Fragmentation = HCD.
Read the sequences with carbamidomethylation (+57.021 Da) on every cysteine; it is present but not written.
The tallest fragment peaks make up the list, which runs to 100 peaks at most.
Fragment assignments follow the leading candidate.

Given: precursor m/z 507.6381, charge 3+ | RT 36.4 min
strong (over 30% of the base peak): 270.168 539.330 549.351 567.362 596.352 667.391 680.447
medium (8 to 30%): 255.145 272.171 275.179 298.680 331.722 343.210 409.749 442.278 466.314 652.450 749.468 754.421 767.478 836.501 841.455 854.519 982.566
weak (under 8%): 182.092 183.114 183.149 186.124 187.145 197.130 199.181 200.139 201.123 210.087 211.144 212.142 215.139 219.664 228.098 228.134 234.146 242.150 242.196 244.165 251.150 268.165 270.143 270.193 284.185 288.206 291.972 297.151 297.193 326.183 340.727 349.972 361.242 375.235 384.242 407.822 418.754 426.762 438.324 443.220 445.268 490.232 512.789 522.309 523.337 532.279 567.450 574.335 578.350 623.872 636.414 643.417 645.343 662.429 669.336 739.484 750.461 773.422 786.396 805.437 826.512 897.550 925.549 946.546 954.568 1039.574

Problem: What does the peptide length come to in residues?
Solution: Peptide length = 15 residues.

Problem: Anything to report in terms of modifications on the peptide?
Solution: No modifications to list.

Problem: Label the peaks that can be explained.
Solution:
m/z 272.171: y2 +PR
m/z 343.210: y3 +A
m/z 442.278: y4 +V
m/z 539.330: y5 +P
m/z 270.168: y5 2+
m/z 596.352: y6 +G
m/z 298.680: y6 2+
m/z 667.391: y7 +A
m/z 754.421: y8 +S
m/z 841.455: y9 +S
m/z 270.193: b2 +RL
m/z 466.314: b4 +PV
m/z 567.362: b5 +T
m/z 284.185: b5 2+
m/z 680.447: b6 +L
m/z 340.727: b6 2+
m/z 767.478: b7 +S
m/z 384.242: b7 2+
m/z 925.549: b9 +SA
m/z 982.566: b10 +G
m/z 255.145: y2-NH3
m/z 326.183: y3-NH3
m/z 522.309: y5-NH3
m/z 549.351: b5-H2O
m/z 275.179: b5-H2O 2+
m/z 662.429: b6-H2O
m/z 331.722: b6-H2O 2+
m/z 749.468: b7-H2O
m/z 375.235: b7-H2O 2+
m/z 836.501: b8-H2O
m/z 418.754: b8-H2O 2+
m/z 242.196: a2
m/z 652.450: a6
m/z 739.484: a7
m/z 897.550: a9
m/z 954.568: a10
m/z 183.114: VT-H2O internal
m/z 183.149: LP-CO internal
m/z 187.145: TL-CO internal
m/z 197.130: PV internal
m/z 201.123: VT internal
m/z 211.144: LP internal
m/z 215.139: TL internal
m/z 268.165: PVA internal

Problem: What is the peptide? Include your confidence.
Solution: RLPVTLSSAGPVAPR (99%)

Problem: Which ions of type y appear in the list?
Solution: y2, y3, y4, y5, y6, y7, y8 and y9.